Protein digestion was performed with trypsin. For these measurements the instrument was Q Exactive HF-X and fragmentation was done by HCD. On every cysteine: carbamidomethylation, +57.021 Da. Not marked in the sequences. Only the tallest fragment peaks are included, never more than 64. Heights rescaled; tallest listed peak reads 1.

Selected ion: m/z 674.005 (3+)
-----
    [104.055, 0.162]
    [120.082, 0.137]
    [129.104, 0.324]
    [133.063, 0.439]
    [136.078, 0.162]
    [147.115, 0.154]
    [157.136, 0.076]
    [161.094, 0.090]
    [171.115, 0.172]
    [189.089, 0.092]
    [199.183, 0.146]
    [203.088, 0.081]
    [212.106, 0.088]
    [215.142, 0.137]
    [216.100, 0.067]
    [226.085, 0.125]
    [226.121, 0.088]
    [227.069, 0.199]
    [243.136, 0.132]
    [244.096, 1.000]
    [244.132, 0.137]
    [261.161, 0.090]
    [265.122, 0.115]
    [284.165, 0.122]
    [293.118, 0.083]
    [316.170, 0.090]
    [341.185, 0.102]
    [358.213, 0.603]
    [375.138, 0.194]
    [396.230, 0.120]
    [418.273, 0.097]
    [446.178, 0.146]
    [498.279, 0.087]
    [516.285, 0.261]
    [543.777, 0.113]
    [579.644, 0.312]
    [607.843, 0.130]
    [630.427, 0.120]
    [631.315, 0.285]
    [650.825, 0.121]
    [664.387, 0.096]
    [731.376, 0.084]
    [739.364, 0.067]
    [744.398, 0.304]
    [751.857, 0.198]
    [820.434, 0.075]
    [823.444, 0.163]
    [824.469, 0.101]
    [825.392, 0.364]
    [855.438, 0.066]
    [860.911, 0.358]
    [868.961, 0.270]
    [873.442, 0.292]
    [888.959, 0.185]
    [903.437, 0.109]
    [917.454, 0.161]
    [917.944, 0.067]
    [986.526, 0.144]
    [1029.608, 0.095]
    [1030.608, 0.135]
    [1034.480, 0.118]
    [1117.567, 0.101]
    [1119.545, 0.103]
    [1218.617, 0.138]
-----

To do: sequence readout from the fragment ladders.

Precursor m/z 674.005 at 3+ works out to 2018.993 Da neutral mass.

y-ion ladder, read starting at the C-terminus, from H2O plus a proton (19.018):
y1 147.115: +128.097 = K
y2 261.161: +114.046 = N
y3 358.213: +97.052 = P
y5 516.285: +158.072 = possibly A + S, or G + T (order not shown)
y6 631.315: +115.030 = D
y7 744.398: +113.083 = L/I
y8 873.442: +129.044 = E
y9 986.526: +113.084 = L/I
y10 1117.567: +131.041 = M
y11 1218.617: +101.050 = T
Going from the last y ion to the whole peptide (MH+): 801.38 = a stretch that the mass alone does not identify

The b ladder begins at 1.007 (a proton) and is read from the N-terminus:
b2 244.096: +243.089 = possibly D + Q, or E + N, or G + W (order not shown)
b3 375.138: +131.042 = M
b4 446.178: +71.040 = A
b ion 903.437: +457.259 = a stretch that the mass alone does not identify
b ion 1034.480: +131.043 = M

From b 446.178, y 1218.617 and the neutral mass: 356.21 = a stretch that the mass alone does not identify

Combined: (243.089 Da)MA(356.21 Da)TMLELD(158.072 Da)PNK. These steps give only the mass of each gap. Mass does not tell L from I, so L stands for either.

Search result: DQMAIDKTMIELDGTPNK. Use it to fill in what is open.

DQ weighs 243.086, for the gap of 243.089.
IDK weighs 356.206, for the gap of 356.21.
GT weighs 158.069, for the gap of 158.072.
Peptide mass: 2018.965 Da (calculated).

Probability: 0.99
Annotation: 147.115 [y1] | 261.161 [y2] | 358.213 [y3] | 516.285 [y5] | 631.315 [y6] | 744.398 [y7] | 873.442 [y8] | 986.526 [y9] | 1117.567 [y10] | 1218.617 [y11] | 731.376 [y13++] | 823.444 [y15++] | 888.959 [y16++] | 244.096 [b2] | 375.138 [b3] | 446.178 [b4] | 903.437 [b8] | 1034.480 [b9] | 129.104 [y1-H2O] | 244.132 [y2-NH3] | 341.185 [y3-NH3] | 498.279 [y5-H2O] | 855.438 [y8-H2O] | 226.085 [b2-H2O] | 227.069 [b2-NH3] | 216.100 [a2] | 203.088 [int. MA] | 212.106 [int. PN] | 215.142 [int. IE-CO] | 243.136 [int. IE] | 316.170 [int. MAI] | 104.055 [imm M]